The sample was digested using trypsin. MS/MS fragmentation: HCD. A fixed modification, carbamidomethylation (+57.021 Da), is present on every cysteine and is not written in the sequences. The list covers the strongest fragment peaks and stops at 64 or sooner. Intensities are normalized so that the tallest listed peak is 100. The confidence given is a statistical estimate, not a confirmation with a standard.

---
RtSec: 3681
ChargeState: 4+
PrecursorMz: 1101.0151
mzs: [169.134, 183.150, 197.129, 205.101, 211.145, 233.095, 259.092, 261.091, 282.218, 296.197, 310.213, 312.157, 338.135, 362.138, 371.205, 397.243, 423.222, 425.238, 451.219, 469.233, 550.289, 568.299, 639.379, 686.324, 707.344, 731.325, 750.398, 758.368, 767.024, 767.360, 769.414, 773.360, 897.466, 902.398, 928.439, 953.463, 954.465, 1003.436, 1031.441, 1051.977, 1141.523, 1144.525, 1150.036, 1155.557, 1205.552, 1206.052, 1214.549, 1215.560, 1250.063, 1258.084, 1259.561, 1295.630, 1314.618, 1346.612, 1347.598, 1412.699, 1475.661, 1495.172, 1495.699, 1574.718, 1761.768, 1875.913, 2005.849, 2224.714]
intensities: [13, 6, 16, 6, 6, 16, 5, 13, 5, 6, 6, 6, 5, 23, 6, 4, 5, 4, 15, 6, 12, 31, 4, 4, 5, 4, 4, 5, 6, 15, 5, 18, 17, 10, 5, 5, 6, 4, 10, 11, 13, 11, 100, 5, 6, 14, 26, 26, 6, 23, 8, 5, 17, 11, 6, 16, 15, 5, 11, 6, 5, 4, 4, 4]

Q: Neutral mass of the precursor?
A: 4400.031 Da = 4 × (m/z − 1.00728).

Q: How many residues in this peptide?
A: Its length is 40 residues.

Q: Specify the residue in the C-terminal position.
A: K, lysine.

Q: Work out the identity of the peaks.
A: {"internal PV-CO": 169.134, "internal PL-CO": 183.150, "internal PV": 197.129, "internal TM-CO": 205.101, "internal PL": 211.145, "internal TM": 233.095, "b2": 259.092, "internal ME": 261.091, "internal PVV": 296.197, "internal PLV": 310.213, "b3-H2O": 338.135, "internal TME": 362.138, "y3": 371.205, "internal PLVS": 397.243, "internal EPVV": 425.238, "b4-H2O": 451.219, "b4": 469.233, "b5-H2O": 550.289, "b5": 568.299, "y5": 686.324, "b7-H2O": 750.398, "y20+++": 767.024, "y20+++ iso1": 767.360, "y6": 773.360, "b8": 897.466, "y7": 902.398, "b9": 954.465, "y8": 1031.441, "y18++": 1051.977, "y20-NH3++": 1141.523, "y9": 1144.525, "y20++": 1150.036, "b11": 1155.557, "y21-H2O++": 1205.552, "y21-NH3++": 1206.052, "y21++": 1214.549, "y10": 1215.560, "y22++": 1258.084, "b13-H2O": 1295.630, "y23++": 1314.618, "y11": 1346.612, "b14": 1412.699, "y12": 1475.661, "y26++": 1495.172, "b15-H2O": 1495.699, "y13": 1574.718}

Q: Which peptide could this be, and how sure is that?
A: EEPLVSLEGSNSAVTMELSEPVVENGEVEMALEESWEHSK (99%)

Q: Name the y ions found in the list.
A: y3, y5, y6, y7, y8, y9, y10, y11, y12, y13, y18, y20, y21, y22, y23 and y26.